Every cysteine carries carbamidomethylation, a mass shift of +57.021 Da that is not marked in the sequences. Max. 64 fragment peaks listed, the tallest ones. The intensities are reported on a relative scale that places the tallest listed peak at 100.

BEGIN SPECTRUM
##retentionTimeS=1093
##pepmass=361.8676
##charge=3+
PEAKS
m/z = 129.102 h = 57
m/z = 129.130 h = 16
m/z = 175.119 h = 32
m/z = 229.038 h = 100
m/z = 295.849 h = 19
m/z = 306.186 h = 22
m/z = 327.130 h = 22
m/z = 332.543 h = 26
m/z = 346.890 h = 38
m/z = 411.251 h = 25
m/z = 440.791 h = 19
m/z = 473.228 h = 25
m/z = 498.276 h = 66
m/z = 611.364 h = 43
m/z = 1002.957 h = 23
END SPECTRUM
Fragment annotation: 175.119 [y1], 411.251 [y3], 498.276 [y4], 611.364 [y5], 306.186 [y5 2+], 473.228 [b5]
Assignment: KEGSALSHVR (strong, 90%)
Modified residues: none; Formula: C45H78N16O15; Precursor error: -2.1 ppm; Cleavages seen: 4 of 9; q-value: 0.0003

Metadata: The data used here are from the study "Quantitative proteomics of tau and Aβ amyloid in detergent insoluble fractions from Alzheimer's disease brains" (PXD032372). In terms of species, the sample is from Homo sapiens. Conditions of this sample: material: frontal cortex; clinical group: Alzheimer's disease. Enzyme: Lys-N. Instrument and fragmentation method: Orbitrap Eclipse, HCD.